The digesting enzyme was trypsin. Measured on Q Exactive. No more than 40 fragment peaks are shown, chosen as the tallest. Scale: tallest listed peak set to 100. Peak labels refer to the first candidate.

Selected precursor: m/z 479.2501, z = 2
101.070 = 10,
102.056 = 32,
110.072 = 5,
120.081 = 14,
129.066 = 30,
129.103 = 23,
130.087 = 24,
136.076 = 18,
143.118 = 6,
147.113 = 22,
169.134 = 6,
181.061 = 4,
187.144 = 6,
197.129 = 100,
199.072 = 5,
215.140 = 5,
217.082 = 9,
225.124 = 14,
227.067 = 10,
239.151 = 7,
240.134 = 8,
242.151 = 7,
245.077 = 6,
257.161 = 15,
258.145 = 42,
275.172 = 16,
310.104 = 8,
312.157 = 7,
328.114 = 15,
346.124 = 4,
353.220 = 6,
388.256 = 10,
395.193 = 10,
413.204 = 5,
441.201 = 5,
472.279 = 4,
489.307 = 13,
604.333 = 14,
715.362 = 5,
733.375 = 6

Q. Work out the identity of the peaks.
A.
101.07,imm(Q)
102.06,imm(E)
129.10,y1-H2O+
130.09,y1-NH3+
147.11,y1+
187.14,TL-CO internal
197.13,a2+
199.07,DT-H2O internal
215.14,TL internal
217.08,DT internal
225.12,b2+
227.07,ED-H2O internal
242.15,LQ internal
245.08,ED internal
257.16,y2-H2O+
258.15,y2-NH3+
275.17,y2+
328.11,EDT-H2O internal
346.12,EDT internal
388.26,y3+
472.28,y4-NH3+
489.31,y4+
604.33,y5+
715.36,y6-H2O+
733.38,y6+

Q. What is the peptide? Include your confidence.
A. [Gln->pyro-Glu]-QIEDTLQK
Reliability: 99%
Not ruled out: -

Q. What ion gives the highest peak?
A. What appears at m/z 197.129 is a2+, namely the first 2 residues (QI), charge 1+, minus CO.

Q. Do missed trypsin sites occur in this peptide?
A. Missed cleavages: none.

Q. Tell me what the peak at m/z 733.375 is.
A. Ion: y6+. m/z: 733.375. Corresponds to the last 6 residues (EDTLQK), charge 1+.